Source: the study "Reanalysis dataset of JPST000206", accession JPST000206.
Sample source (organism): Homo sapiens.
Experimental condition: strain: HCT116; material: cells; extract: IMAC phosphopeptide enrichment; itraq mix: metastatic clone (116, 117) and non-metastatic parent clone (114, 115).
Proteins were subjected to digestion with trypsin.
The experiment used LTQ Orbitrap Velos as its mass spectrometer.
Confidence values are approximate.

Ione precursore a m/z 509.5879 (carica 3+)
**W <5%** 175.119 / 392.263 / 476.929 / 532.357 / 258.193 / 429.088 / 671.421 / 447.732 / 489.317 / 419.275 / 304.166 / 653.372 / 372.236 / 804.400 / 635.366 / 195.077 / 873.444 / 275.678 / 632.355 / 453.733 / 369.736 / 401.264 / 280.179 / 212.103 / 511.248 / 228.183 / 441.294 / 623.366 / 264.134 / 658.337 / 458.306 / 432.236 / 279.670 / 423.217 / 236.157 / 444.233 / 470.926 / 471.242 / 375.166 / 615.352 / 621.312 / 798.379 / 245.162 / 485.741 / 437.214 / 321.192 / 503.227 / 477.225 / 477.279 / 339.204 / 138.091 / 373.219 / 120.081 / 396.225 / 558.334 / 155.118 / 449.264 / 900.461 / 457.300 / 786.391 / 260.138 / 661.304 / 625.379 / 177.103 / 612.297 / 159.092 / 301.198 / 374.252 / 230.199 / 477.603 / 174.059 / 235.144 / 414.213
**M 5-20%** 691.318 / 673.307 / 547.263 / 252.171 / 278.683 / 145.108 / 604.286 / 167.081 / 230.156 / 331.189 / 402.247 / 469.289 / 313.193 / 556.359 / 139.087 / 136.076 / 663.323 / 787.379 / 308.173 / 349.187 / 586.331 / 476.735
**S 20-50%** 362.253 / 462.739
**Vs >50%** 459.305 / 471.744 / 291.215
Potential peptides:
1) (itraq4)-WTDGSLS(ph)PPAK(itraq4) | 0.99
PTMs: an iTRAQ 4-plex tag on the N-terminus, phosphorylation on S7 and an iTRAQ 4-plex tag on K11
Elemental formula: C60[13C]6H104N15[15N]2O22P
Monoisotopic mass: 1525.7421 Da
Error: -0.2 ppm
Explained intensity: 50%
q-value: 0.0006
Source protein: Rho guanine nucleotide exchange factor 11 (ARHGEF11, O15085)
Organism: Homo sapiens
Neutral mass: 1525.742 Da
Order not fixed by the main ion series: none
Peak labels: y1 at 291.215, y2 at 362.253, y3 at 459.305, y3^2 at 230.156, y4 at 556.359, y4^2 at 278.683, b1 at 331.189, b2 at 432.236, b3 at 547.263, b4 at 604.286, b5 at 691.318, b6 at 804.400, y3-H2O at 441.294, y5-H3PO4 at 625.379, y5-H3PO4^2 at 313.193, y6-H3PO4^2 at 369.736, b5-H2O at 673.307, b6-H2O at 786.391, a5 at 663.323, p-H3PO4^3 at 476.929, imm. W at 159.092, intact tag at 145.108